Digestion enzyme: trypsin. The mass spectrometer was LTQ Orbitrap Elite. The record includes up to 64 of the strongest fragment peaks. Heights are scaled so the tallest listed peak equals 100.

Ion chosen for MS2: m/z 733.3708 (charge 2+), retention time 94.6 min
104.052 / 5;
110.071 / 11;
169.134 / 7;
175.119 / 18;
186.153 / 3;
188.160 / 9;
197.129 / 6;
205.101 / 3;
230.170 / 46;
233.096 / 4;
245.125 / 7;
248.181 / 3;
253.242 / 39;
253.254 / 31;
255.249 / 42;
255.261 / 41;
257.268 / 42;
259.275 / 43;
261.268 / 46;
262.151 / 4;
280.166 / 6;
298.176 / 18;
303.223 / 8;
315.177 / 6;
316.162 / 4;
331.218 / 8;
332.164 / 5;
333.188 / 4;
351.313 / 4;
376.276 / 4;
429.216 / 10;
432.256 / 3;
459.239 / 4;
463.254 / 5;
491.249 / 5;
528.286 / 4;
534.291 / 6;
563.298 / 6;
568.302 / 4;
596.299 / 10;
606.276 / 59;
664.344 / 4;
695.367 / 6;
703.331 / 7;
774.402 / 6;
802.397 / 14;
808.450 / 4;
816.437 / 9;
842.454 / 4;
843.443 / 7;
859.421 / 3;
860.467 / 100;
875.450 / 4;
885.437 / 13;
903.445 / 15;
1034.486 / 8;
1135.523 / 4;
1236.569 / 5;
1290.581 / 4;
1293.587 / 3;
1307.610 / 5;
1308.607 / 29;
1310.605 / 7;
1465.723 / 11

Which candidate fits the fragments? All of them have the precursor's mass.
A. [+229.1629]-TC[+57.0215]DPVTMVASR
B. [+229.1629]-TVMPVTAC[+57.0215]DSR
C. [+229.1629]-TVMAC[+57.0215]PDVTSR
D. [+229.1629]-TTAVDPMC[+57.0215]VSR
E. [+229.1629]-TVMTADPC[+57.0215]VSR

Candidate A. The counts of b and y ions that match are 15 for A, 4 for B, 4 for C, 5 for D and 4 for E.

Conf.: 0.99
Interpreted peaks:
175.119: y1 +R
262.151: y2 +S
333.188: y3 +A
432.256: y4 +V
563.298: y5 +M
664.344: y6 +T
860.467: y8 +PV
1135.523: y10 +C[+57.0215]D
331.218: b1 +[+229.1629]-T
491.249: b2 +C[+57.0215]
606.276: b3 +D
703.331: b4 +P
802.397: b5 +V
903.445: b6 +T
1034.486: b7 +M
245.125: y2-NH3
315.177: y3-H2O
316.162: y3-NH3
842.454: y8-H2O
843.443: y8-NH3
885.437: b6-H2O
303.223: a1
463.254: a2
774.402: a5
875.450: a6
280.166: internal PVT-H2O
298.176: internal PVT
332.164: internal VTM
429.216: internal PVTM
528.286: internal PVTMV
104.052: imm M
230.170: cleaved tag